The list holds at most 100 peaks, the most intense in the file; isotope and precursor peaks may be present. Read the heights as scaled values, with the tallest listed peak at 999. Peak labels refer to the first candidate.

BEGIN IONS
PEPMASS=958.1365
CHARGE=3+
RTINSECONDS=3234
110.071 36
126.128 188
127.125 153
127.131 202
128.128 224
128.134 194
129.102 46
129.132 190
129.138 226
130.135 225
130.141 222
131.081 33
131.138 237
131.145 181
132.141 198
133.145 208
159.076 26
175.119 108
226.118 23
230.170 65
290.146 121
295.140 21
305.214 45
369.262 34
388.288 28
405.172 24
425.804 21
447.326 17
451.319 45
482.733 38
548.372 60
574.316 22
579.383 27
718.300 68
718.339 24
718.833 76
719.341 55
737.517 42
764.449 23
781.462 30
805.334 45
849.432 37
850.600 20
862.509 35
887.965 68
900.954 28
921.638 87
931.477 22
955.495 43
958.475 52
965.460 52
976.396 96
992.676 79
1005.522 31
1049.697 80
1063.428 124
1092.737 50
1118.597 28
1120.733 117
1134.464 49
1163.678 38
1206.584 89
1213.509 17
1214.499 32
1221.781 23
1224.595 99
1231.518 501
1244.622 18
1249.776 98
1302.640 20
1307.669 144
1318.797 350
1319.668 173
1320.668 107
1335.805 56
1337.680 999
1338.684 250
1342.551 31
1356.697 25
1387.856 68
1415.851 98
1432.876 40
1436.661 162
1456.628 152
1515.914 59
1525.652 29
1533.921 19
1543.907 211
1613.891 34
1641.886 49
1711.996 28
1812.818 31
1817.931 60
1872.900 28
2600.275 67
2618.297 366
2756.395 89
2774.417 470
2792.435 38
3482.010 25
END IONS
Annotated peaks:
* 175.119 = y1
* 290.146 = y2
* 405.172 = y3
* 718.300 = y6
* 805.334 = y7
* 976.396 = y9
* 1063.428 = y10
* 1134.464 = y11
* 1231.518 = y12
* 1456.628 = y14
* 737.517 = b1
* 369.262 = b1++
* 850.600 = b2
* 425.804 = b2++
* 921.638 = b3
* 992.676 = b4
* 1049.697 = b5
* 1120.733 = b6
* 1249.776 = b7
* 1641.886 = b10
* 1213.509 = y12-H2O
* 1214.499 = y12-NH3
* 1342.551 = y13-NH3
* 1525.652 = y15-H3PO4
* 1318.797 = b8-H3PO4
* 1415.851 = b9-H3PO4
* 1543.907 = b10-H3PO4
* 1711.996 = b12-H3PO4
* 1092.737 = a6
* 1221.781 = a7
* 1613.891 = a10
* 305.214 = intact tag
* 126.128 = tag reporter
* 127.125 = tag reporter
* 127.131 = tag reporter
* 128.128 = tag reporter
* 128.134 = tag reporter
* 129.132 = tag reporter
* 129.138 = tag reporter
* 130.135 = tag reporter
* 130.141 = tag reporter
* 131.138 = tag reporter
* 131.145 = tag reporter
* 132.141 = tag reporter
* 133.145 = tag reporter
Match: (tmtpro)-K(tmtpro)LAAGAES(ph)PQPASGNSPSEDDR
ID confidence: confident, 99%
Elemental formula: C104[13C]14H193N30[15N]4O46P | Monoisotopic mass: 2871.3897 Da

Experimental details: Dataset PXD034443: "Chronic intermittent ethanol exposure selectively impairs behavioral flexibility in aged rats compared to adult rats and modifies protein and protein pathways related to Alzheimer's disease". Species of origin: Rattus norvegicus. Conditions of this sample: material: hippocampus; time: young adult (8 weeks old at start); extract: phosphopeptide enrichment; tmt mix: ethanol gavage and water gavage rats; fraction: 3. enzyme=trypsin. What were the spectra measured on? Q Exactive HF.